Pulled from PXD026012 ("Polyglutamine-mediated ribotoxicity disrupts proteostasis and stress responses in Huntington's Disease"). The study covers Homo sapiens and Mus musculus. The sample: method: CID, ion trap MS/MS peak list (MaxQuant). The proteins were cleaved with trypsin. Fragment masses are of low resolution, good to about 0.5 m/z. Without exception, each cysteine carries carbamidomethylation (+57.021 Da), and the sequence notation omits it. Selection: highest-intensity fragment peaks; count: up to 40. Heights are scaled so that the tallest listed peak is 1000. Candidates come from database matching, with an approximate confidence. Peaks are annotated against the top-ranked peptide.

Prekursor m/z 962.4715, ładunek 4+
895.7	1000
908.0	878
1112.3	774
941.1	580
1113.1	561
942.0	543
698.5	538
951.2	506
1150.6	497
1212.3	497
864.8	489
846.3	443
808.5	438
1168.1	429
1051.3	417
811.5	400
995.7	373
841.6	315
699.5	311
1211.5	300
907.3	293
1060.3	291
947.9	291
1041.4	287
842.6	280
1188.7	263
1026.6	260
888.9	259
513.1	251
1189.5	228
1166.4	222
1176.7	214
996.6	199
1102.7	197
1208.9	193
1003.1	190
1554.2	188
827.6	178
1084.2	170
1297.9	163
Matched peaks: 513.1 (b4), 698.5 (y7), 699.5 (y7 iso1), 808.5 (y23³⁺), 811.5 (y8), 864.8 (y25³⁺), 888.9 (y26³⁺), 895.7 (y17²⁺), 995.7 (y19²⁺), 1026.6 (b9), 1041.4 (y10), 1060.3 (y20²⁺), 1112.3 (y33³⁺), 1168.1 (y22²⁺), 1188.7 (y35³⁺), 1211.5 (y23²⁺)
Top candidate: (+43.01)-LQDISELLATGAGLSESEAEPDGDHNITELPQAVAGR
Match probability: 0.35
Could also be: something unlisted (0.65)